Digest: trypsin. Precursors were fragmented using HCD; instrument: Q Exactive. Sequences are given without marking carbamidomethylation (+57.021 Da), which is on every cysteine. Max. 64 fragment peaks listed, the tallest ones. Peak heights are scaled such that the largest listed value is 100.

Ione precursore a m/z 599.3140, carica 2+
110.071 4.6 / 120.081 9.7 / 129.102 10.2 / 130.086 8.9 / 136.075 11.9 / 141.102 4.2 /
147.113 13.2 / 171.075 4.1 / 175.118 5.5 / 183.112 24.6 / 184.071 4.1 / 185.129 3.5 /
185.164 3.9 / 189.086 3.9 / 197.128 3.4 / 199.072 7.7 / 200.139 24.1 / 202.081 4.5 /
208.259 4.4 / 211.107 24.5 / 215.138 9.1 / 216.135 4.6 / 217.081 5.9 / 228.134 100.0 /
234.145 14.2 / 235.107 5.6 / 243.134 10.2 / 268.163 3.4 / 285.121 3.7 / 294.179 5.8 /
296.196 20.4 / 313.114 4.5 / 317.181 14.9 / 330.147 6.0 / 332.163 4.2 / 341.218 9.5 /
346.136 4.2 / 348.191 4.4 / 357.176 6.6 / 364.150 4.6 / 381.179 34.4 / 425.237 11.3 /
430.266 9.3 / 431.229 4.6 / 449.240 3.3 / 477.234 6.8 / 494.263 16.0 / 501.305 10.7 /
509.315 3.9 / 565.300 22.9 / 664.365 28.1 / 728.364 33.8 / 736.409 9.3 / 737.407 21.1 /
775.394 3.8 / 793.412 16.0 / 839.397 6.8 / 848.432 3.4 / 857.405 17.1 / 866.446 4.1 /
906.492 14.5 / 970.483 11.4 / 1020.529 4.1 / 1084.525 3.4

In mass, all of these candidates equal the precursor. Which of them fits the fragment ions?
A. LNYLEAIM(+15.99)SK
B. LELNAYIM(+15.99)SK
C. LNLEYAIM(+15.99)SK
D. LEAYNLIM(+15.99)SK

C, LNLEYAIM(+15.99)SK.

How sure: almost certain, 99%
Annotated peaks: y1-H2O 129.102 | y1-NH3 130.086 | Y immonium 136.075 | y1 147.113 | internal-AI 185.129 | a2 200.139 | b2-NH3 211.107 | internal-LE-CO 215.138 | y2-H2O 216.135 | b2 228.134 | y2 234.145 | internal-YA 235.107 | internal-LE 243.134 | y3-CH4SO 317.181 | internal-AIM(+15.99) 332.163 | b3 341.218 | internal-YAI 348.191 | internal-NLE 357.176 | y3-NH3 364.150 | y3 381.179 | y4-CH4SO 430.266 | y4-NH3 477.234 | y4 494.263 | y5-CH4SO 501.305 | y5 565.300 | y6-CH4SO 664.365 | y6 728.364 | y7-CH4SO 793.412 | y7-H2O 839.397 | y7 857.405 | y8-CH4SO 906.492 | y8 970.483 | y9-CH4SO 1020.529 | y9 1084.525